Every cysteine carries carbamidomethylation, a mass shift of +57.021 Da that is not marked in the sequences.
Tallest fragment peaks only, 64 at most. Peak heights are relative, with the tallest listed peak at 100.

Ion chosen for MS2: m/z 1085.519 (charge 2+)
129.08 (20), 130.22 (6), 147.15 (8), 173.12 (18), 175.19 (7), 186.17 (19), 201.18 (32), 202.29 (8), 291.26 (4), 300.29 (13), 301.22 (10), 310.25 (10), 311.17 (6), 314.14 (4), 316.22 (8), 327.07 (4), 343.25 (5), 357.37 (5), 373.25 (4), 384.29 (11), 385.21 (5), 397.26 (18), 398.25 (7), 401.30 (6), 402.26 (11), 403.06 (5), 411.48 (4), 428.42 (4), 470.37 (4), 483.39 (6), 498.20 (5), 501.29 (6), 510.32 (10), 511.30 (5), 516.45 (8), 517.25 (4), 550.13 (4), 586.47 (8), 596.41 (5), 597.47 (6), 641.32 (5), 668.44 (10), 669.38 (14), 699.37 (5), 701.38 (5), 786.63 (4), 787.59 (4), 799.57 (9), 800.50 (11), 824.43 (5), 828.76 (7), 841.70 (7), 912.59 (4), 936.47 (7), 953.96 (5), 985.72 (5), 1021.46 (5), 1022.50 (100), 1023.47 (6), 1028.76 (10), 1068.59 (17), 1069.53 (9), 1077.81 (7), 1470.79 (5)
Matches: {"SIVTDGKPQTDNDTGMISYK": 0.99}
Modifications: none
Calculated mass: 2169.0260 Da
Explained intensity: 31%
Residues whose order the peaks leave open: S1-I2, G6-K7, P8-G15
Explained peaks:
b2+	201.18
y1-H2O+	129.08
a2+	173.12
y3+	397.26
b3+	300.29
b4-NH3+	384.29
y4+	510.32
y2+	310.25
y7+ or y14++	799.57
b5+	516.45
y1+	147.15
b4+	401.30
y18++	985.72
b7+	701.38
b5-H2O+	498.20
y5+	641.32
a4+	373.25

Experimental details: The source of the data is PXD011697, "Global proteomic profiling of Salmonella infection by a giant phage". Taxon: Salmonella phage SPN3US. Experimental condition: material: cells; medium: M9CA medium with glucose. Protein cleavage by trypsin. Acquired on Orbitrap Fusion Lumos. Low-resolution MS/MS; allow 0.5 m/z on fragment masses.